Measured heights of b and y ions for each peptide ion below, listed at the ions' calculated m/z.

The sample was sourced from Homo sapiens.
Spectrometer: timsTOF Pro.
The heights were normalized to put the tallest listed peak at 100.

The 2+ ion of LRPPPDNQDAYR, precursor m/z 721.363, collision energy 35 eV
1. 270.192 ... 100% "b(2)"
2. 338.182 ... 100% "y(2)"
3. 409.219 ... 90% "y(3)"
4. 676.378 ... 90% "b(6)"
5. 766.348 ... 89% "y(6)"
6. 1033.506 ... 89% "b(9)"
7. 524.246 ... 82% "y(4)"
8. 978.428 ... 77% "y(8)"
9. 1172.533 ... 20% "y(10)"

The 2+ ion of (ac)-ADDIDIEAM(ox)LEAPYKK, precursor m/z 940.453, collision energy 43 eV
1. 344.109 ... 100% "b(3)"
2. 457.193 ... 77% "b(4)"
3. 606.361 ... 67% "y(5)"
4. 848.488 ... 62% "y(7)"
5. 535.324 ... 56% "y(4)"
6. 572.220 ... 50% "b(5)"
7. 1308.687 ... 45% "y(11)"
8. 885.384 ... 40% "b(8)"
9. 685.304 ... 38% "b(6)"
10. 735.404 ... 35% "y(6)"
11. 814.346 ... 34% "b(7)"
12. 1066.560 ... 31% "y(9)"
13. 1145.503 ... 30% "b(10)"
14. 438.271 ... 28% "y(3)"
15. 1274.546 ... 28% "b(11)"
16. 275.208 ... 23% "y(2)"
17. 1032.419 ... 22% "b(9)"
18. 1423.714 ... 17% "y(12)"
19. 995.523 ... 16% "y(8)"
20. 1195.603 ... 8% "y(10)"

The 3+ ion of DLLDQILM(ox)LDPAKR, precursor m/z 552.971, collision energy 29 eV
1. 471.304 ... 100% "y(4)"
2. 536.813 ... 72% "y(9)++"
3. 229.118 ... 49% "b(2)"
4. 480.271 ... 43% "y(8)++"
5. 585.288 ... 42% "b(5)"
6. 600.842 ... 37% "y(10)++"
7. 658.356 ... 37% "y(11)++"
8. 714.898 ... 37% "y(12)++"
9. 586.331 ... 35% "y(5)"
10. 699.415 ... 32% "y(6)"
11. 959.534 ... 23% "y(8)"
12. 457.229 ... 17% "b(4)"
13. 846.450 ... 16% "y(7)"
14. 958.491 ... 13% "b(8)"
15. 1072.618 ... 12% "y(9)"

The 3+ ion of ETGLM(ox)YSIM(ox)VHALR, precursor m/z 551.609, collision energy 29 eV
1. 742.403 ... 100% "y(6)"
2. 553.295 ... 98% "y(9)++"
3. 471.763 ... 93% "y(8)++"
4. 359.240 ... 74% "y(3)"
5. 595.367 ... 60% "y(5)"
6. 626.812 ... 55% "y(10)++"
7. 942.519 ... 45% "y(8)"
8. 298.187 ... 43% "y(5)++"
9. 855.487 ... 38% "y(7)"
10. 428.247 ... 37% "y(7)++"
11. 496.299 ... 37% "y(4)"
12. 248.653 ... 30% "y(4)++"
13. 683.354 ... 27% "y(11)++"
14. 231.098 ... 23% "b(2)"
15. 371.705 ... 23% "y(6)++"
16. 288.119 ... 22% "b(3)"
17. 711.865 ... 20% "y(12)++"
18. 1105.582 ... 14% "y(9)"
19. 1058.453 ... 13% "b(9)"
20. 288.203 ... 5% "y(2)"

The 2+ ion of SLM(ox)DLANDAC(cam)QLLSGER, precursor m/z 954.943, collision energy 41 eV
1. 448.215 ... 100% "y(4)"
2. 561.299 ... 73% "y(5)"
3. 576.270 ... 73% "b(5)"
4. 361.183 ... 60% "y(3)"
5. 647.307 ... 53% "b(6)"
6. 463.186 ... 47% "b(4)"
7. 674.383 ... 37% "y(6)"
8. 1333.616 ... 26% "y(12)"
9. 1107.445 ... 25% "b(10)"
10. 761.350 ... 24% "b(7)"
11. 947.414 ... 23% "b(9)"
12. 348.159 ... 23% "b(3)"
13. 1033.510 ... 21% "y(9)"
14. 1348.587 ... 19% "b(12)"
15. 1561.728 ... 19% "y(14)"
16. 962.472 ... 19% "y(8)"
17. 802.442 ... 18% "y(7)"
18. 1148.536 ... 17% "y(10)"
19. 304.162 ... 17% "y(2)"
20. 201.123 ... 17% "b(2)"
21. 1262.579 ... 14% "y(11)"
22. 876.377 ... 14% "b(8)"
23. 1461.671 ... 11% "b(13)"

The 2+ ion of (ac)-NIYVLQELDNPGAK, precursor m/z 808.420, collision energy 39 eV
1. 714.378 ... 100% "y(7)"
2. 971.479 ... 100% "y(9)"
3. 532.277 ... 94% "b(4)"
4. 270.145 ... 80% "b(2)"
5. 645.361 ... 76% "b(5)"
6. 902.462 ... 63% "b(7)"
7. 486.267 ... 56% "y(5)"
8. 843.421 ... 44% "y(8)"
9. 372.224 ... 37% "y(4)"
10. 433.208 ... 37% "b(3)"
11. 1183.632 ... 15% "y(11)"
12. 1084.563 ... 12% "y(10)"